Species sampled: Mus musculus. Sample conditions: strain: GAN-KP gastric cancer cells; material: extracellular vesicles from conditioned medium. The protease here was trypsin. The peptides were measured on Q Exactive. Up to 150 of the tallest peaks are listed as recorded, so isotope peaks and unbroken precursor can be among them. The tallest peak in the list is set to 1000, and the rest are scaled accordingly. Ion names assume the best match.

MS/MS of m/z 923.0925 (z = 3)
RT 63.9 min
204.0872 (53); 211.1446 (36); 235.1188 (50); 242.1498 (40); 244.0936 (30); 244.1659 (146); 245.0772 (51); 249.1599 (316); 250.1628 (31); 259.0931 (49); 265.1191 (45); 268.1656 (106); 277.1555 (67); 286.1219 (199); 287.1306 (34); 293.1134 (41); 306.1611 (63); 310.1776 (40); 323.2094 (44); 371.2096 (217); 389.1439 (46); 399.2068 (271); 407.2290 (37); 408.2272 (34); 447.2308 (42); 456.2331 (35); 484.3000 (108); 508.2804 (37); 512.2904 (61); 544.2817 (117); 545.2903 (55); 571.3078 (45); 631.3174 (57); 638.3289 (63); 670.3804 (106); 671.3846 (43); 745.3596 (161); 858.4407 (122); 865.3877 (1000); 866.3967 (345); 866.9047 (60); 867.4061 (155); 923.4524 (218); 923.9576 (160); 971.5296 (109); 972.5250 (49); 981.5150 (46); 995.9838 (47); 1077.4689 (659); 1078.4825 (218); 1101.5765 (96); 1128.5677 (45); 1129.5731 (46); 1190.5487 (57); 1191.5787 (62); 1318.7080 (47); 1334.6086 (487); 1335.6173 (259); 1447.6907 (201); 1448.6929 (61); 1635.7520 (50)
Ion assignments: y2 +YK = 310.1776; y3 +H = 447.2308; y4 +P = 544.2817; y5 +S = 631.3174; y6 +N = 745.3596; y7 +I = 858.4407; y8 +L = 971.5296; b2 +LY = 277.1555; a2 = 249.1599; a2 13C = 250.1628; y4 13C = 545.2903; y8 13C = 972.5250
Proposed sequence: LYEWDEEEEEMALELINSPHYK 90%
Molecular formula: C124H179N27O43S
Mass error: +6.7 ppm
Matched intensity: 15%
Protein's organism: Mus musculus